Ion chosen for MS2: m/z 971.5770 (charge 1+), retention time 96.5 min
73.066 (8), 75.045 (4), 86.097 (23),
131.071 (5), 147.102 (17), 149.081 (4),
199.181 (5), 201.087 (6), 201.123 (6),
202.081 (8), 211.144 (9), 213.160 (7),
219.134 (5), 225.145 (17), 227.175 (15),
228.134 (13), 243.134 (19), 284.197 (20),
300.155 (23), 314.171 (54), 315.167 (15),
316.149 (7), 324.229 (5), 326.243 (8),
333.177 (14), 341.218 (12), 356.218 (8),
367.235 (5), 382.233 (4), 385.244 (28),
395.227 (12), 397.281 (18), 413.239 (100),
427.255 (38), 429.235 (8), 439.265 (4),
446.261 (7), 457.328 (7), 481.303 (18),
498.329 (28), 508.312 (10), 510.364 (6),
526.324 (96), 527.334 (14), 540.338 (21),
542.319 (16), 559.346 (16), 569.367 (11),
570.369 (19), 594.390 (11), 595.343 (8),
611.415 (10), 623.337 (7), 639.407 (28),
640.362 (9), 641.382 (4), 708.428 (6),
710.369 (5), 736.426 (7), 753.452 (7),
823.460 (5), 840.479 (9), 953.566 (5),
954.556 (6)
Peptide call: IEAVLLNSL - high or AEVLILNSI - very low
More than one sequence is compatible with the scan.
Monoisotopic mass: 970.5699 Da
Bonds covered: 7 of 8
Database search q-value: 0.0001
Protein match: G1/S-specific cyclin-D2 (CCND2, P30279)
Position in protein: 250-258
Residues the ladder does not order: I1-E2
Fragment matches for the first candidate:
86.097: Imm-L/I
199.181: int(LL-CO)
201.087: int(EA)
201.123: y2-H2O
202.081: int(NS)
213.160: int(VL)
219.134: y2
227.175: int(LL)
228.134: int(LN)
243.134: b2
284.197: int(AVL)
300.155: int(EAV)
314.171: b3
315.167: y3-H2O
326.243: int(VLL)
333.177: y3
341.218: int(LLN)
385.244: a4
395.227: b4-H2O
397.281: int(AVLL)
413.239: b4
429.235: y4-NH3
446.261: y4
498.329: a5
508.312: b5-H2O
526.324: b5
542.319: y5-NH3
559.346: y5
611.415: a6
639.407: b6
641.382: y6-NH3
736.426: b7-NH3
753.452: b7
823.460: b8-NH3
840.479: b8
953.566: p-H2O
954.556: p-NH3

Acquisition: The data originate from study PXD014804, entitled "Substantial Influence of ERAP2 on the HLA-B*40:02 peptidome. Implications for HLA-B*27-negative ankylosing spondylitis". This sample is of Homo sapiens origin. No protease step here; the peptides were measured undigested. Mass spectrometer: Q Exactive. Fragmentation method: HCD.